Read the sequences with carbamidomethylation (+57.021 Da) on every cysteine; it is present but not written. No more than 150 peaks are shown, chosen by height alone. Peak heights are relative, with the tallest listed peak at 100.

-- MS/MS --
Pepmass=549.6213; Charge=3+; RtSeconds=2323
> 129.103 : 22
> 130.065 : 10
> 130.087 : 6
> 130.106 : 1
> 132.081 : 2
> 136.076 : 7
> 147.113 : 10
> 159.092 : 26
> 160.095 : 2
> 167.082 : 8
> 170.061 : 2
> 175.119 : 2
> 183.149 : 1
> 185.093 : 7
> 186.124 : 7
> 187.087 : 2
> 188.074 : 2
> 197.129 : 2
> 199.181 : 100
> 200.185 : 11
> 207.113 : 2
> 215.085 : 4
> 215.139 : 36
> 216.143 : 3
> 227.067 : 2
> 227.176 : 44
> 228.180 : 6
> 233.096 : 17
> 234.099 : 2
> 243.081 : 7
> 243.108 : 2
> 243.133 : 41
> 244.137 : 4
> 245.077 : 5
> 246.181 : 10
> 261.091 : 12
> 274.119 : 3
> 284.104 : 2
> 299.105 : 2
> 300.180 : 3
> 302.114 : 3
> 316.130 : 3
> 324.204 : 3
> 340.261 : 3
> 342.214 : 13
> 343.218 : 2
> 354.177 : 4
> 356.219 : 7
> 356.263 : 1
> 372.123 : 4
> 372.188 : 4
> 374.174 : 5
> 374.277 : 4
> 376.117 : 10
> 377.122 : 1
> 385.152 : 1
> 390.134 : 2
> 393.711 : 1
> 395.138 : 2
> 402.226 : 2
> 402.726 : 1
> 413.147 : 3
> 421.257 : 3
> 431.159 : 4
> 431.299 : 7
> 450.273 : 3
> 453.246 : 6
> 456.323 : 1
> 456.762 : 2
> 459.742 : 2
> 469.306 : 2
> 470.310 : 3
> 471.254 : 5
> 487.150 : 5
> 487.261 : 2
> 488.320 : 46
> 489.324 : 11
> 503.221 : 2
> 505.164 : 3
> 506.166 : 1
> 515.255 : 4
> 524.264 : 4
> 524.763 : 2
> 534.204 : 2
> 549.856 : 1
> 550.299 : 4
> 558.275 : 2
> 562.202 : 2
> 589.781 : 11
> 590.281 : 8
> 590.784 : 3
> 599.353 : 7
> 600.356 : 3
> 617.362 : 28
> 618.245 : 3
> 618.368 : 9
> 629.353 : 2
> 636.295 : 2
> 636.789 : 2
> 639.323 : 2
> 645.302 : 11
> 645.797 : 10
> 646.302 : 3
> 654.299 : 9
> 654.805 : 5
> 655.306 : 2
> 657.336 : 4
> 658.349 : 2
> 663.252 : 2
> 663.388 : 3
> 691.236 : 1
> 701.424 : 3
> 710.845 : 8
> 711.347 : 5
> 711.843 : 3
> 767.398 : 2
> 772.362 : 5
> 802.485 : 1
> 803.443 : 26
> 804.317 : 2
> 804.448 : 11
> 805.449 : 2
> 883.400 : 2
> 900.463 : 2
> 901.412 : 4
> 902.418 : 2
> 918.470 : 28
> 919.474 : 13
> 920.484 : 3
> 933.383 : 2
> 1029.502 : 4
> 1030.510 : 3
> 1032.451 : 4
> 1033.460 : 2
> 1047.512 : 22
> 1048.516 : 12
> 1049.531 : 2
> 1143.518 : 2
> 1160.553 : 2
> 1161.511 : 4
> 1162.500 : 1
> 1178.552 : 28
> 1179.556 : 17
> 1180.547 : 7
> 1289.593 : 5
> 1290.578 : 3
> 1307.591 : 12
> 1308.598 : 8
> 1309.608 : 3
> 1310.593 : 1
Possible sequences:
#1 LLIEMEDWEGGKVK (99%)
Modified residues: none; Molecular formula: C74H119N17O23S; Calculated monoisotopic mass: 1645.8385 Da; Share of listed intensity explained: 82%; Bond coverage: 12 of 13; Neutral mass: 1645.842 Da
Interpreted peaks: 199.181 (a2), 488.320 (y5), 227.176 (b2), 243.133 (int. IE), 215.139 (int. IE-CO), 617.362 (y6), 918.470 (y8), 1178.552 (y10), 159.092 (immonium W), 803.443 (y7), 1047.512 (y9), 129.103 (y1-H2O), 1179.556 (y10 M+1), 233.096 (int. EM-CO), 342.214 (int. GGKV), 919.474 (y8 M+1), 261.091 (int. EM), 1307.591 (y11), 1048.516 (y9 M+1), 589.781 (y10^2), 804.448 (y7 M+1), 645.302 (y11-H2O^2), 200.185 (a2 M+1), 489.324 (y5 M+1), 246.181 (y2), 147.113 (y1), 376.117 (int. MED), 654.299 (y11^2), 618.368 (y6 M+1), 590.281 (y10^2 M+1), 1308.598 (y11 M+1), 710.845 (y12^2), 431.299 (y4), 599.353 (y6-H2O), 186.124 (int. GK), 243.081 (int. EM-H2O), 356.219 (int. LIE), 228.180 (b2 M+1), 130.087 (y1-NH3), 245.077 (int. ED), 654.805 (y11^2 M+1), 711.347 (y12^2 M+1), 374.174 (int. IEM), 1289.593 (y11-H2O), 372.188 (int. EGGK), 374.277 (y3), 515.255 (y9-H2O^2), 372.123 (int. EME-H2O), 1029.502 (y9-H2O), 244.137 (int. IE M+1), 524.264 (y9^2), 431.159 (int. EDW), 1290.578 (y11-NH3), 920.484 (y8 M+2), 600.356 (y6-H2O M+1), 300.180 (y6-H2O^2), 302.114 (int. DW), 274.119 (int. DW-CO), 316.130 (int. WE), 413.147 (int. EDW-H2O), 1309.608 (y11 M+2), 505.164 (int. EMED), 340.261 (b3), 216.143 (int. IE-CO M+1), 1030.510 (y9-H2O M+1), 711.843 (y12^2 M+2), 590.784 (y10^2 M+2), 655.306 (y11^2 M+2), 503.221 (int. IEME), 160.095 (immonium W M+1), 469.306 (b4), 227.067 (int. ED-H2O), 402.226 (y7^2), 459.742 (y8^2), 805.449 (y7 M+2), 343.218 (int. GGKV M+1), 900.463 (y8-H2O), 390.134 (int. EME), 1160.553 (y10-H2O), 562.202 (int. MEDW), 487.261 (int. LIEM), 234.099 (int. EM-CO M+1), 524.763 (y9^2 M+1), 130.106 (y1-H2O M+1), 393.711 (y7-NH3^2), 402.726 (y7^2 M+1), 506.166 (int. EMED M+1), 377.122 (int. MED M+1)

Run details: The sample was prepared from Sus scrofa domesticus. The sample: material: decellularized heart extracellular matrix hydrogel. Enzyme used for proteolysis: trypsin. Instrument: Q Exactive HF; fragmentation: HCD.